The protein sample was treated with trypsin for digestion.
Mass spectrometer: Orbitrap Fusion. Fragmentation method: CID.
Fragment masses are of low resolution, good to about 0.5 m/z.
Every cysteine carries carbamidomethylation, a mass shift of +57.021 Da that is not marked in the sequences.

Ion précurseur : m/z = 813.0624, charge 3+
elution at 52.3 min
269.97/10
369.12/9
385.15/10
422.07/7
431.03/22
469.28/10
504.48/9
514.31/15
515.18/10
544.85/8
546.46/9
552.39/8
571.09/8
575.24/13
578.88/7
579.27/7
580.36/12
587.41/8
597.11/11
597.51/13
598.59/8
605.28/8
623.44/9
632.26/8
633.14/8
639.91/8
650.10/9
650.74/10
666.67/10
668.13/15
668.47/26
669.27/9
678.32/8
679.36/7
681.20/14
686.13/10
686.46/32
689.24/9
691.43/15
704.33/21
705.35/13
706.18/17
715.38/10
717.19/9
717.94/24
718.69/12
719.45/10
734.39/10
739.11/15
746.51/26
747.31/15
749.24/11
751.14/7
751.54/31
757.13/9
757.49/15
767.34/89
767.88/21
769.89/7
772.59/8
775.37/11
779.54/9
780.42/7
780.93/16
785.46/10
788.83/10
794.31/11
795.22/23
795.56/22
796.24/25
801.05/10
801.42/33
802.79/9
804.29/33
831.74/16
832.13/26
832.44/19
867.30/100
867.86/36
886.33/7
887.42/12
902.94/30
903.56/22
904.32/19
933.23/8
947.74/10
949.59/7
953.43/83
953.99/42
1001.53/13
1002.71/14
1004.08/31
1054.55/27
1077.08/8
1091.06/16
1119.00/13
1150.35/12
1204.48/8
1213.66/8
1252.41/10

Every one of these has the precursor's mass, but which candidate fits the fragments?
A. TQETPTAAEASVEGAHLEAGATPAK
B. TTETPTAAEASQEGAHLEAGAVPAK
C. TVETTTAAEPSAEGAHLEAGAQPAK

It is C, TVETTTAAEPSAEGAHLEAGAQPAK. Matching the b and y ions to the spectrum gives 2 for A, 5 for B and 20 for C.

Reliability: very strong
Peak identities: 431.03 b4; 514.31 y5; 575.24 y12(2+); 578.88 y18(3+); 580.36 b12(2+); 605.28 a6; 633.14 b6; 639.91 y13(2+); 704.33 b7; 718.69 y15(2+); 767.34 y16(2+); 775.37 b8; 832.13 y17(2+); 867.30 y18(2+); 886.33 b9-H2O; 902.94 y19(2+); 953.43 y20(2+); 1001.53 b10; 1004.08 y21(2+); 1054.55 y22(2+); 1119.00 y23(2+)